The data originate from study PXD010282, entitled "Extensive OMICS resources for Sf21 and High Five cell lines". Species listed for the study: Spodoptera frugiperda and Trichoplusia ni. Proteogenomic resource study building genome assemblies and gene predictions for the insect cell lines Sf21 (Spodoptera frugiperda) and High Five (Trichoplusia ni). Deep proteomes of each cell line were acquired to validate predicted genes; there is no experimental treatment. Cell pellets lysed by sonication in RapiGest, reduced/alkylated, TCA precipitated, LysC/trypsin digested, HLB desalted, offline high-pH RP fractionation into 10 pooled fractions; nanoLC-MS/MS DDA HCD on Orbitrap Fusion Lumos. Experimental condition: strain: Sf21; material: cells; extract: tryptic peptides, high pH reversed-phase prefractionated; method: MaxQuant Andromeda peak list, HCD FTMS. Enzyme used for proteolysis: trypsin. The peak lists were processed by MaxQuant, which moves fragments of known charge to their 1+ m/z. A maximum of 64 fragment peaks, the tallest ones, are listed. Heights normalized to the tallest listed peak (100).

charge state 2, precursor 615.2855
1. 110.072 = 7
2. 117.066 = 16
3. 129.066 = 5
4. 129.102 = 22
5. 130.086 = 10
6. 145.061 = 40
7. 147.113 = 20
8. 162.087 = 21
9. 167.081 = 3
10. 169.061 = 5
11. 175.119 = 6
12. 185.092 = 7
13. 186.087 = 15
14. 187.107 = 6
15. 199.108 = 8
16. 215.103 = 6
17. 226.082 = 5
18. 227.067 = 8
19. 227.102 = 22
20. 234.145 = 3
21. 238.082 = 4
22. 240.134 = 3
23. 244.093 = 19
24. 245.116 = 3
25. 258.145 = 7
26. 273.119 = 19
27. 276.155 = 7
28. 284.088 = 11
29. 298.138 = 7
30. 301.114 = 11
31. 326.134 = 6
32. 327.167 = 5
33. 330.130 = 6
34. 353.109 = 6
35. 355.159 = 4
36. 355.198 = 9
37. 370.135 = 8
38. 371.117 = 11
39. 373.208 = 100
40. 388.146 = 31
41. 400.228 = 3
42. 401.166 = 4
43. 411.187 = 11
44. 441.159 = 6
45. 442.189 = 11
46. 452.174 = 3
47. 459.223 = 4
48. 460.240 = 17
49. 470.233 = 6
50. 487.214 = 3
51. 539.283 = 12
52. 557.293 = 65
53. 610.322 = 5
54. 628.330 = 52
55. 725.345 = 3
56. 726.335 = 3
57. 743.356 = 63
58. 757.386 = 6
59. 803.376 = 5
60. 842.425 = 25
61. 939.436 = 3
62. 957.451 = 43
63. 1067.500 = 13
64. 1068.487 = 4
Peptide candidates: {"SGQDVDAPSPEK": "99%"}
PTMs: none
Molecular formula: C50H80N14O22
Calculated monoisotopic mass: 1228.5572 Da
Precursor error: -0.6 ppm
Backbone bonds with an ion: 10 of 11
From protein: Golgin-45 (LOC118269722, A0A9R0D5W0)
Location: 140-151
Taxon: Spodoptera frugiperda
Annotated peaks: 117.066 = a2, 129.102 = y1-H2O, 130.086 = y1-NH3, 145.061 = b2, 147.113 = y1, 167.081 = internal-PS-H2O, 185.092 = internal-PS, 186.087 = internal-GQ, 187.107 = internal-DV-CO, 199.108 = internal-PE-CO, 215.103 = internal-DV, 227.102 = internal-PE, 244.093 = internal-QD, 258.145 = y2-H2O, 273.119 = b3, 276.155 = y2, 301.114 = internal-GQD, 330.130 = internal-DVD, 355.198 = y3-H2O, 370.135 = b4-H2O, 371.117 = b4-NH3, 373.208 = y3, 388.146 = b4, 401.166 = internal-DVDA, 411.187 = internal-PSPE, 459.223 = a5, 460.240 = y4, 487.214 = b5, 539.283 = y5-H2O, 557.293 = y5, 610.322 = y6-H2O, 628.330 = y6, 725.345 = y7-H2O, 726.335 = y7-NH3, 743.356 = y7, 842.425 = y8, 939.436 = y9-H2O, 957.451 = y9, 1067.500 = y10-H2O, 1068.487 = y10-NH3